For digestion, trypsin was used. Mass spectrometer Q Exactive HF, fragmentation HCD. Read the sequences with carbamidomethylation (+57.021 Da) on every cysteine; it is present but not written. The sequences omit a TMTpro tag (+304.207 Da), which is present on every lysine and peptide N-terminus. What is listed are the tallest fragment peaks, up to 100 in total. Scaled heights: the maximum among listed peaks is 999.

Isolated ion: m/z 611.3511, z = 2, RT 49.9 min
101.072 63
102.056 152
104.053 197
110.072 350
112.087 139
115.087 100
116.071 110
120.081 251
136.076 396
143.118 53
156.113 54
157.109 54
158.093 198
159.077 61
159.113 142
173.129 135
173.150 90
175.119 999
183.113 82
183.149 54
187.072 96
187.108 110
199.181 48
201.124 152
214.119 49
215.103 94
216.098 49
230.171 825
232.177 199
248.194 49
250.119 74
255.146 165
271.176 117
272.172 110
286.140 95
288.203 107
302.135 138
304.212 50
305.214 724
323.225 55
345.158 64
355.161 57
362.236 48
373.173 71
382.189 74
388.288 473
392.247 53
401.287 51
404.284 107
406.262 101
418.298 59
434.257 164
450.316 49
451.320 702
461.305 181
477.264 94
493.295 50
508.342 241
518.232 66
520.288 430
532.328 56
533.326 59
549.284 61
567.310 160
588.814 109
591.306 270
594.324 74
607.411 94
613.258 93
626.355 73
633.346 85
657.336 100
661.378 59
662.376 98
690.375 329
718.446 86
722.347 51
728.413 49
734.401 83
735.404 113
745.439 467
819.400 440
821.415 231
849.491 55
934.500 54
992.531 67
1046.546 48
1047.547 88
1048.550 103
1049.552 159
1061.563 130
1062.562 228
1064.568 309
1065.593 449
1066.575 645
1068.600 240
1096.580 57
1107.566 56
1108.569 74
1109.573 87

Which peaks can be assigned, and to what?
104.053 imm M, 112.087 imm R-17, 157.109 y1-18, 158.093 y1-17, 175.119 y1, 271.176 y2-17, 288.203 y2, 305.214 whole tag, 345.158 internal NVM, 362.236 b1, 401.287 y3, 477.264 b2, 532.328 y4, 591.306 b3, 662.376 a4, 690.375 b4, 728.413 y6-17, 745.439 y6, 821.415 b5, 934.500 b6

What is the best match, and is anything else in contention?
GDNVMIIR, 0.99